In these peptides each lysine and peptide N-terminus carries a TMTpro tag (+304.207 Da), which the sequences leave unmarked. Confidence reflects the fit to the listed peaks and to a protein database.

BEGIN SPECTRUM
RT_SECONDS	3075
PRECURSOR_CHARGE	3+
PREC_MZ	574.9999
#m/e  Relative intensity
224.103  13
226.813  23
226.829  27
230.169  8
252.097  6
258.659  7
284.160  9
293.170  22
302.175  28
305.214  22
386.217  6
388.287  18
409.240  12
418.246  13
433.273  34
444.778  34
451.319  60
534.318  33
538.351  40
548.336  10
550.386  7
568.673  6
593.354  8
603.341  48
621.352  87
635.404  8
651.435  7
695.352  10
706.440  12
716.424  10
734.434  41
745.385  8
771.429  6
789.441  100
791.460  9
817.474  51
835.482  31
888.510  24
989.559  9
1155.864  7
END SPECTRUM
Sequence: QTSLTVN[Ammonia-loss]GPSK, 75%
Marked peaks: y1 +K = 451.319 | y2 +S = 538.351 | y3 +P = 635.404 | y5 +N[Ammonia-loss]G = 789.441 | y6 +V = 888.510 | y7 +T = 989.559 | b1 +Q = 433.273 | b2 +T = 534.318 | b3 +S = 621.352 | b4 +L = 734.434 | b5 +T = 835.482 | y5-H2O = 771.429 | y5-H2O²⁺ = 386.217 | b3-H2O = 603.341 | b4-H2O = 716.424 | b5-H2O = 817.474 | a3 = 593.354 | a4 = 706.440 | N[Ammonia-loss]GP internal = 252.097 | intact tag = 305.214

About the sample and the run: For digestion, trypsin was used. Spectra were acquired on Orbitrap Fusion Lumos.